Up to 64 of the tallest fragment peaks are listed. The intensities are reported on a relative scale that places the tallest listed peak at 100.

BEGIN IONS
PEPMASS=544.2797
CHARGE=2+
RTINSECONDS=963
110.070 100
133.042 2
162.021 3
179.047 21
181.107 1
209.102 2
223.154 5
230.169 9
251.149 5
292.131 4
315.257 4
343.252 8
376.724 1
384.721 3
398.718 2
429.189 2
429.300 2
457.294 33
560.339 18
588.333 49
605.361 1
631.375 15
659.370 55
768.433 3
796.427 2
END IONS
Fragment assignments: 179.047: y1, 292.131: y2, 429.189: y3, 343.252: b1, 457.294: b2, 588.333: b3, 659.370: b4, 796.427: b5, 398.718: b5++, 315.257: a1, 429.300: a2, 560.339: a3, 631.375: a4, 768.433: a5, 181.107: internal-AH-CO, 209.102: internal-AH, 223.154: internal-HL-CO, 251.149: internal-HL, 110.070: H immonium, 133.042: C(cam) immonium, 230.169: intact tag
Proposed sequence: [+229.1629]-INMAHLC[+57.0215] [99%]
Calculated monoisotopic mass: 1086.5517 Da; Error: -6.3 ppm; Precursor neutral mass: 1086.545 Da; Specificity: one end was not made by the enzyme; Order taken from the database: none

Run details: Proteolysis was carried out with trypsin. Peptide fragmentation: HCD.